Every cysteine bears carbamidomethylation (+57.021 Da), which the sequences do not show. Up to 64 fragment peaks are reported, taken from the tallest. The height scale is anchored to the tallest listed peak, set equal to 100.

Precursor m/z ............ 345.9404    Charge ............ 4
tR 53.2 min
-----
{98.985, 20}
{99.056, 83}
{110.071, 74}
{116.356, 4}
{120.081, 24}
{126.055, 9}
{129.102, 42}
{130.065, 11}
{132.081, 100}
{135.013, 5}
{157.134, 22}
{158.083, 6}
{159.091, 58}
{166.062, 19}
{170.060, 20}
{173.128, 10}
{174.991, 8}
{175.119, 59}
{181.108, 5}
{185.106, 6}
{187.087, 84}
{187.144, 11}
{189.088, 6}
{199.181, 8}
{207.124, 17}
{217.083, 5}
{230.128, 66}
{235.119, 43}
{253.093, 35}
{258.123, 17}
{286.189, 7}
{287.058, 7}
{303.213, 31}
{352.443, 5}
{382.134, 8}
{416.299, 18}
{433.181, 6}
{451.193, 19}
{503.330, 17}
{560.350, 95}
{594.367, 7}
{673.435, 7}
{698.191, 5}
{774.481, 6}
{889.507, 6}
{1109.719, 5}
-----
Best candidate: AWPHDTIGSLKR (confident, 99%)
Modified residues: none
Monoisotopic mass: 1379.7310 Da
Bonds covered: 9 of 11
Species: Homo sapiens
Observed mass: 1379.732 Da
Order not fixed by the main ion series: A1-W2, P3-H4
Peaks accounted for:
| m/z | ion |
|---|---|
| 110.07 | imm. H |
| 159.09 | imm. W |
| 175.12 | y1 |
| 189.09 | internal-DT-CO |
| 207.12 | internal-PH-CO |
| 217.08 | internal-DT |
| 230.13 | a2 |
| 235.12 | internal-PH |
| 253.09 | internal-HD |
| 258.12 | b2 |
| 286.19 | y2-NH3 |
| 303.21 | y2 |
| 416.30 | y3 |
| 451.19 | internal-PHDT |
| 503.33 | y4 |
| 560.35 | y5 |
| 673.44 | y6 |
| 774.48 | y7 |
| 889.51 | y8 |

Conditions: The sample originates from Homo sapiens. Sample details: material: cultured cells; fraction: HILIC fraction 13. Digest: trypsin. Fragmentation method: HCD.